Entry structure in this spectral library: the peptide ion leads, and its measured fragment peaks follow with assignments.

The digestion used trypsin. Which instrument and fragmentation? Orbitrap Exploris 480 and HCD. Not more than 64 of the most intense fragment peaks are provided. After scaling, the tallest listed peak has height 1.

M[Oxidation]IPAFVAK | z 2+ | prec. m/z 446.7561
102.056,0.025
110.073,0.021
120.082,0.051 (imm F)
124.113,0.042
129.103,0.060 (y1-H2O)
130.033,0.048
132.829,0.015
136.077,0.035
141.103,0.067 (internal-PA-CO)
147.114,0.058 (y1)
148.044,0.030
152.107,0.023
169.098,0.065 (internal-PA)
169.134,0.289
175.121,0.017
197.130,0.016 (b2-CH4SO)
218.152,0.056 (y2)
219.151,0.022
233.108,0.016
233.133,1.000 (a2)
244.168,0.026
246.644,0.017
261.129,0.080 (b2)
265.256,0.017
301.129,0.019
316.166,0.204 (internal-PAF)
316.694,0.083 (y6++)
317.220,0.047 (y3)
322.190,0.034
387.247,0.078
414.755,0.125 (precursor-CH4SO++)
415.238,0.172 (internal-PAFV)
439.228,0.017
458.279,0.062
464.292,0.063 (y4)
486.272,0.101 (internal-PAFVA)
535.330,0.053 (y5)
611.356,0.028 (b6-CH4SO)
632.380,0.822 (y6)
682.397,0.028 (b7-CH4SO)
707.397,0.019
755.449,0.132
794.417,0.059
877.983,0.024
Conf.: secure, 99%